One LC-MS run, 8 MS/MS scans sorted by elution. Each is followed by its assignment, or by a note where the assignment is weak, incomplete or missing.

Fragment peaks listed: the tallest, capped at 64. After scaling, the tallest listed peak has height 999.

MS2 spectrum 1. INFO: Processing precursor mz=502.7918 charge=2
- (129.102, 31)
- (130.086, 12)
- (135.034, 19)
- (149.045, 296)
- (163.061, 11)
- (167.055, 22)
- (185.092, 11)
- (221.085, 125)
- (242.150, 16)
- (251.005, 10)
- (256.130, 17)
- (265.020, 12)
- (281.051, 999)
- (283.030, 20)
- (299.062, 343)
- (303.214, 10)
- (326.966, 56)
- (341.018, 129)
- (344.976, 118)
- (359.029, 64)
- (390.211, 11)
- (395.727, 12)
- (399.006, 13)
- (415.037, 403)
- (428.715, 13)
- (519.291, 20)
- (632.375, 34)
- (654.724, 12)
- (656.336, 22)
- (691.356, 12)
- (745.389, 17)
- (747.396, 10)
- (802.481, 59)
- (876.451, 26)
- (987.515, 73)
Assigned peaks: nothing assigned
ID: not identified

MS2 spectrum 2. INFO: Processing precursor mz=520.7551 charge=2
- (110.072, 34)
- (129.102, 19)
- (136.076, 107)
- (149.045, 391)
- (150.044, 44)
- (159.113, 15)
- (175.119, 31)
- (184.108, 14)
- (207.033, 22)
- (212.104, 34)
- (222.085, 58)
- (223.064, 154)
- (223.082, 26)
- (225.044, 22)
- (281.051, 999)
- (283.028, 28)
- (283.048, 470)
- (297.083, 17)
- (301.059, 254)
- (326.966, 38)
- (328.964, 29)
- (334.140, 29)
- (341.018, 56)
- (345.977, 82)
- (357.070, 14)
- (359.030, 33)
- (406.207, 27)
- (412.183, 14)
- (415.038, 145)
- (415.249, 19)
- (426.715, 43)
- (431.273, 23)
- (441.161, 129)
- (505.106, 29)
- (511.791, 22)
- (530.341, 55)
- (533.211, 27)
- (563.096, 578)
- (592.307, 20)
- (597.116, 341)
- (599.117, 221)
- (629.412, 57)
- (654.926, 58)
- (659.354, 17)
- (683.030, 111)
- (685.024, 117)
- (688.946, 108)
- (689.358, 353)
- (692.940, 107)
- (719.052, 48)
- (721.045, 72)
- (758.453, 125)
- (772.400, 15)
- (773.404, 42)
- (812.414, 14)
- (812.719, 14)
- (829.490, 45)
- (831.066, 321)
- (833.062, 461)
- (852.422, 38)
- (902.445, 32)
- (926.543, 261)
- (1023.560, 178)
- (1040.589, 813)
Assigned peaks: 175.12 y1, 592.31 y5, 689.36 y6, 852.42 y7, 426.72 y7²⁺, 334.14 b3-H2O, 136.08 imm. Y
ID: TSYPSQTTR - weak
Another precursor seems to contribute: NPAEVVKQR (2+, m/z 520.80): 212.10 b2, 412.18 b4, 431.27 y3, 530.34 y4, 629.41 y5, 758.45 y6, 829.49 y7, 926.54 y8

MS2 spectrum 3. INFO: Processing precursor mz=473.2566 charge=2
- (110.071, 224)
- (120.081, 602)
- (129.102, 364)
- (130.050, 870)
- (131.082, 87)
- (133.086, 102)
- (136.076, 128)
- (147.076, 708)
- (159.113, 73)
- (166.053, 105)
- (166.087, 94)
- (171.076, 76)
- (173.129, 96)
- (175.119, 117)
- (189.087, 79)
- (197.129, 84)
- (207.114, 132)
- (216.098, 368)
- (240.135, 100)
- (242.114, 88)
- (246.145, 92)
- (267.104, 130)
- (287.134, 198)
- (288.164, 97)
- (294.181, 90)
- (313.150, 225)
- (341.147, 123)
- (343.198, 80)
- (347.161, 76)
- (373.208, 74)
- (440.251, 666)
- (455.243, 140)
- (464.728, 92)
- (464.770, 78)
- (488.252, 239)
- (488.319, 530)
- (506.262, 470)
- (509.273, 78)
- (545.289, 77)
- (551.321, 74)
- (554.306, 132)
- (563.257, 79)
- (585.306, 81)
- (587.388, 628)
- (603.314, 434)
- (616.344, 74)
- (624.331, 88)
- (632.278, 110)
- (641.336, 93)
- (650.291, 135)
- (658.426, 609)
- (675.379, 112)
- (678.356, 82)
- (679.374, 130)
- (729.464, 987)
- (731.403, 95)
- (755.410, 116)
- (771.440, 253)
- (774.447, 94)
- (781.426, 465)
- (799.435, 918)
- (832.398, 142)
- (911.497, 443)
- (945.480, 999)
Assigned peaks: 147.08 y1, 246.15 y2, 343.20 y3, 440.25 y4, 506.26 b4, 603.31 b5, 799.44 b7, 130.05 y1-NH3, 240.14 b2-H2O, 488.25 b4-H2O, 585.31 b5-H2O, 781.43 b7-H2O, 771.44 a7, 294.18 PPV internal, 120.08 imm. F
ID: KEFTPPVQ - strong

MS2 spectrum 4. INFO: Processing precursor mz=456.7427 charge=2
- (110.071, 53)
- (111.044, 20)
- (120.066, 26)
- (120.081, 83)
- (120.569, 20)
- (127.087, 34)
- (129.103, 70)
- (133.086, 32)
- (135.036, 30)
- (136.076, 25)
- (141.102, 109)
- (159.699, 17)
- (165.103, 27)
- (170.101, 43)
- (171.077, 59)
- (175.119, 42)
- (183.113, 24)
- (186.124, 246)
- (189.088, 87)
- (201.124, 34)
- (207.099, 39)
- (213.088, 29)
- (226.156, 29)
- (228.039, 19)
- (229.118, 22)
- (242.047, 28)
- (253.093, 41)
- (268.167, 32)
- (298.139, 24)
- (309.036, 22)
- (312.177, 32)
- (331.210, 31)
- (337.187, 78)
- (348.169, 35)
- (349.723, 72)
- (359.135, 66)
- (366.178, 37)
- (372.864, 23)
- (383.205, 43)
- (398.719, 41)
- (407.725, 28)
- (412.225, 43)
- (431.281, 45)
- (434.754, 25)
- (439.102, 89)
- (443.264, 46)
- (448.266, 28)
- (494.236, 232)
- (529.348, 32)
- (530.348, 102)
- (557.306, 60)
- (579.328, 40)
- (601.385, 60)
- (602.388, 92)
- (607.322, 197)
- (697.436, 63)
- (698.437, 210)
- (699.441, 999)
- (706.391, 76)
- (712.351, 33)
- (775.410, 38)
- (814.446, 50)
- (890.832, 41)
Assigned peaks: 120.07 y1, 207.10 y2, 253.09 b2, 366.18 b3, 494.24 b4, 607.32 b5, 706.39 b6, 189.09 y2-H2O, 348.17 b3-H2O, 579.33 a5, 110.07 imm. H
ID: HDIQIVST - very strong

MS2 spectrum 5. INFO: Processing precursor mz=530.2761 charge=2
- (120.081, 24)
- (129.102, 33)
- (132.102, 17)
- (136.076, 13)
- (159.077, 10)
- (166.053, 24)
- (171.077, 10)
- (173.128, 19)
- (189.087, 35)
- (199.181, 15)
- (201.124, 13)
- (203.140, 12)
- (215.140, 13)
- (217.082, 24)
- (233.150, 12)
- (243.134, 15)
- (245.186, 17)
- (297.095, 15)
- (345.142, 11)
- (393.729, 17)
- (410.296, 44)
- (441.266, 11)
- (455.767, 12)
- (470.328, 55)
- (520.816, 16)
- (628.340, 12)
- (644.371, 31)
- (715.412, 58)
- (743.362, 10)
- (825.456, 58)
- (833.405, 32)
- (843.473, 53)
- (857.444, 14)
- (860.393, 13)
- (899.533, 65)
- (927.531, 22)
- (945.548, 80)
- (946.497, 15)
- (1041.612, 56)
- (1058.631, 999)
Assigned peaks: 132.10 y1, 644.37 y5, 715.41 y6, 843.47 y7, 217.08 b2, 345.14 b3, 243.13 y2-NH3, 825.46 y7-H2O, 189.09 a2
ID: SEQADLRQL - strong

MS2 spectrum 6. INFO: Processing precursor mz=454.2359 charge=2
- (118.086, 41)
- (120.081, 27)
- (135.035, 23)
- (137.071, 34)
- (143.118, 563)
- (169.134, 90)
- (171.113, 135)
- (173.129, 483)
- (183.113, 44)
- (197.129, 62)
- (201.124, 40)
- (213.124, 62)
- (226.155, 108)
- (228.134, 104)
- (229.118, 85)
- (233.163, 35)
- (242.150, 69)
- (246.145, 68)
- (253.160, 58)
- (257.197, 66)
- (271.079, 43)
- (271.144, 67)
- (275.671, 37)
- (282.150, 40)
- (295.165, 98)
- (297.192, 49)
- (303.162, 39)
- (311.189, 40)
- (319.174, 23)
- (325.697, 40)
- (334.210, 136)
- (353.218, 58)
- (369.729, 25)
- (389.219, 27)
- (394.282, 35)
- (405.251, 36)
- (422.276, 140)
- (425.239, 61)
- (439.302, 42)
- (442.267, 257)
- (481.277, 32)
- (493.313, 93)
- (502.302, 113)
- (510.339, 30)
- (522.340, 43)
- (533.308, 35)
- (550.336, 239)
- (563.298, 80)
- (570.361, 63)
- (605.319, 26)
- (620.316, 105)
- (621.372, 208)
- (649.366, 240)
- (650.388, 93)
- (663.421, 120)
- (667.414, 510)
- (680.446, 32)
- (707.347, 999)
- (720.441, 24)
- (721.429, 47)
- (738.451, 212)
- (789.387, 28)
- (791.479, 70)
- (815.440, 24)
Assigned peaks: 319.17 y3, 563.30 y5, 282.15 y5²⁺, 620.32 y6, 707.35 y7, 201.12 b2, 183.11 b2-H2O, 173.13 a2, 120.08 imm. F
ID: SISGPFGSR - weak
Another precursor seems to contribute: GLAPKPVQV (2+, m/z 454.78): 118.09 y1, 171.11 b2, 242.15 b3, 246.15 y2, 442.27 y4, 570.36 y5, 663.42 b7, 667.41 y6, 738.45 y7, 791.48 b8

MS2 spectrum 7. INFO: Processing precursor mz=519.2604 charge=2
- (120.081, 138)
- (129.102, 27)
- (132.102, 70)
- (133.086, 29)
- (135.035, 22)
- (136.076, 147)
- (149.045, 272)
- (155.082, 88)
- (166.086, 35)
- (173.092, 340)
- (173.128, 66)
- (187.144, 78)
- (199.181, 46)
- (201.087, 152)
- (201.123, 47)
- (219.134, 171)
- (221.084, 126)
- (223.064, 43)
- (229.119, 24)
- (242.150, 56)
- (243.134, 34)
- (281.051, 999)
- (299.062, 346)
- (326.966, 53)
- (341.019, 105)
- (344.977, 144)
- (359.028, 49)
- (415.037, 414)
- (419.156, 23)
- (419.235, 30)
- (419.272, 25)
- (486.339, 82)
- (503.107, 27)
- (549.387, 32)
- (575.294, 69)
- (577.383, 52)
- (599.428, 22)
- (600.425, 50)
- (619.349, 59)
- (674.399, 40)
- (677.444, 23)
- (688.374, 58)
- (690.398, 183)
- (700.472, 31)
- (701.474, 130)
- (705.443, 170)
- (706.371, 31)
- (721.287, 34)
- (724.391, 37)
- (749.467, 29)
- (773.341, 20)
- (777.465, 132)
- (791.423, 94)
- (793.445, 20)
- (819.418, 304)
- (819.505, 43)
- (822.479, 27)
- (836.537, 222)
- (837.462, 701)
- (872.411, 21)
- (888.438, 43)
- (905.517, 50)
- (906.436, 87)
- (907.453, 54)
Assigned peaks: nothing assigned
ID: unknown
Several fragments fit a peptide of similar m/z: AEFARIMSI (2+, m/z 519.28): 132.10 y1, 201.09 b2, 219.13 y2, 575.29 b5, 688.37 b6, 690.40 y6, 819.42 b7, 837.46 y7

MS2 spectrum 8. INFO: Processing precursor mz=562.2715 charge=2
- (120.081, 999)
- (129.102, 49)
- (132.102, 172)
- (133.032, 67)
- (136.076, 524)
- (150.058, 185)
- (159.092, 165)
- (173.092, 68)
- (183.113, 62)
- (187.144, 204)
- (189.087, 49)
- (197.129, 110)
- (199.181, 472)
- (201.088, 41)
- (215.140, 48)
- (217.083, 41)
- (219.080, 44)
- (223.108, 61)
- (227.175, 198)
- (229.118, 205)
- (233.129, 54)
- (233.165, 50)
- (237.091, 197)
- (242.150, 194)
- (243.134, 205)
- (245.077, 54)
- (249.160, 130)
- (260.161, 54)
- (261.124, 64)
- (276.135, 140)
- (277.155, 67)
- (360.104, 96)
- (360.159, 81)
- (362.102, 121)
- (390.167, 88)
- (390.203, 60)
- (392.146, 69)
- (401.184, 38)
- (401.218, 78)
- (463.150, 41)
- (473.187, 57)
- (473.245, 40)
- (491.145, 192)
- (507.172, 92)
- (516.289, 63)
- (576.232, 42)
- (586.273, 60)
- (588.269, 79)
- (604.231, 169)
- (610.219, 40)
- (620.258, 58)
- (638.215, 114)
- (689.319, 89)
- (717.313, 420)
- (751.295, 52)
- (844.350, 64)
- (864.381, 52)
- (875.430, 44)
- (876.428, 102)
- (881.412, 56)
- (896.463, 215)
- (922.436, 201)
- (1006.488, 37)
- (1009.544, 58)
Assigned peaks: 132.10 y1, 260.16 y2, 227.18 b2, 473.25 b4, 588.27 b5, 717.31 b6, 864.38 b7, 242.15 y2-H2O, 243.13 y2-NH3, 390.20 y3-NH3, 199.18 a2, 689.32 a6, 360.10 DDE internal, 360.16 IMD internal, 362.10 MDD internal, 392.15 DEF internal, 491.15 MDDE internal, 507.17 DDEF internal, 120.08 imm. F
ID: IIMDDEFQL - strong

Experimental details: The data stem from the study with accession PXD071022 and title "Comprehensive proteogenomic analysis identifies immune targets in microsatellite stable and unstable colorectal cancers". Organism(s): Homo sapiens. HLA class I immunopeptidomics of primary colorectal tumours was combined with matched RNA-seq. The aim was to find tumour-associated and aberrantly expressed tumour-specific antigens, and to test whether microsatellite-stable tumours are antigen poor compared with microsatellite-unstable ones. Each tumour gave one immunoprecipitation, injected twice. Sample details: material: primary tumor tissue (colon); clinical group: colorectal adenocarcinoma; extract: HLA class I peptides (W6/32 immunoprecipitation). The peptides went into the measurement without being digested by a protease. Instrument: Orbitrap Ascend.